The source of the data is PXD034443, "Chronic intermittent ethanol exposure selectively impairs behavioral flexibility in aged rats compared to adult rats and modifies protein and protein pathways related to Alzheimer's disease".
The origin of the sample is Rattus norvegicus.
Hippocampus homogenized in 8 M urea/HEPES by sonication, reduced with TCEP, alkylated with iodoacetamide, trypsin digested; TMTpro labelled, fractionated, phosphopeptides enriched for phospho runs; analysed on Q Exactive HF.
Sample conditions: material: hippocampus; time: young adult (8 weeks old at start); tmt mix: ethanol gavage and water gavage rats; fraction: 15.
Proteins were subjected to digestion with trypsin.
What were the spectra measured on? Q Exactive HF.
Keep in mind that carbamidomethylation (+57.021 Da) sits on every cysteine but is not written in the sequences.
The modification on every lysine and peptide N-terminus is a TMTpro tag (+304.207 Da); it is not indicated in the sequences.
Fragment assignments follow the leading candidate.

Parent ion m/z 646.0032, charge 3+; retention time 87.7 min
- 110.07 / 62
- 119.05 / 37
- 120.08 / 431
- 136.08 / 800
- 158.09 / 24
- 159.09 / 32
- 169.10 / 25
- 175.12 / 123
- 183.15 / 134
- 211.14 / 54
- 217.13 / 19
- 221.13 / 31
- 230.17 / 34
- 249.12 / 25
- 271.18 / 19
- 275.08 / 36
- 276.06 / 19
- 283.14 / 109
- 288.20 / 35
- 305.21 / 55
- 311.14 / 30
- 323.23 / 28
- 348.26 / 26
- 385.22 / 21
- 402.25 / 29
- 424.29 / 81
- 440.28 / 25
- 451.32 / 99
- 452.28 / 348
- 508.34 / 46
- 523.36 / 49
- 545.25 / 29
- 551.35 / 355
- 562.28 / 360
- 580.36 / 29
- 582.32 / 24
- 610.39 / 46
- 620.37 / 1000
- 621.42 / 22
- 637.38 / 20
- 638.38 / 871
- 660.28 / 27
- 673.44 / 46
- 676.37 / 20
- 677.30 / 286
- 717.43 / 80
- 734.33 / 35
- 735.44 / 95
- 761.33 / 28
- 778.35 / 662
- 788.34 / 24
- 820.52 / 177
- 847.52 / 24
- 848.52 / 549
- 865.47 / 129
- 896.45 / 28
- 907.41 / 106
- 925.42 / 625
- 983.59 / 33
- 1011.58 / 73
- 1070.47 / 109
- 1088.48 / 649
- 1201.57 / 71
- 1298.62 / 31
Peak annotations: y1 at 175.12, y2 at 288.20, y3 at 402.25, y4 at 562.28, y5 at 677.30, y6 at 778.35, y7 at 925.42, y8 at 1088.48, y9 at 1201.57, y10 at 1298.62, b1 at 452.28, b2 at 551.35, b3 at 638.38, b4 at 735.44, b5 at 848.52, b6 at 1011.58, y1-NH3 at 158.09, y2-NH3 at 271.18, y3-NH3 at 385.22, y4-NH3 at 545.25, y5-NH3 at 660.28, y6-NH3 at 761.33, y7-H2O at 907.41, y8-H2O at 1070.47, b3-H2O at 620.37, b4-H2O at 717.43, a1 at 424.29, a2 at 523.36, a3 at 610.39, a5 at 820.52, a6 at 983.59, int PI-CO at 183.15, int PI at 211.14, int FT-CO at 221.13, int FT at 249.12, int CN at 275.08, int DC at 276.06, int YF-CO at 283.14, int YF at 311.14, imm F at 120.08, imm Y at 136.08, tag ion at 305.21
Best candidate: FVSPIYFTDCNLR
ID confidence: 0.99
Modifications: only the fixed ones; Formula: C83[13C]7H135N19[15N]2O24S; Precursor mass error: -0.4 ppm; Bond coverage: 12 of 12; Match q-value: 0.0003; Protein match: Alpha-mannosidase 2C1 (Man2c1, P21139); Measured neutral mass: 1934.988 Da